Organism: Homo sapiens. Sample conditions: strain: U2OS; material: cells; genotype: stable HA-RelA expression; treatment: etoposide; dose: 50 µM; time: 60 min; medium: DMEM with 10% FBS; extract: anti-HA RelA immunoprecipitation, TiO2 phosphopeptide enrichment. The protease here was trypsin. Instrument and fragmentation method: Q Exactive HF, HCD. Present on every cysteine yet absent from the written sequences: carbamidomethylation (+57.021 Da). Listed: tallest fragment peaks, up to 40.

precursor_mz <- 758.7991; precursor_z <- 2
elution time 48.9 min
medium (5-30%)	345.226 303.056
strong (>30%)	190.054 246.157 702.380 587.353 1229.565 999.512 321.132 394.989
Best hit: (+42.01)-M(+15.99)DDDS(+79.97)LDELVAR 0.99
PTMs: acetylation on the N-terminus, oxidation on M1 and phosphorylation on S5 | Precursor mass error: +2.4 ppm | Intensity explained: 82% | Cleavages seen: 5 of 11 | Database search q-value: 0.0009 | From protein: PHD and RING finger domain-containing protein 1 (PHRF1, Q9P1Y6) | Order not shown by the fragments: D2-L6, E8-L9, A11-R12
Explained peaks: 190.054: b(1); 246.157: y(2); 702.380: y(6); 587.353: y(5); 1229.565: y(11)-H3PO4; 999.512: y(9)-H3PO4; 345.226: y(3)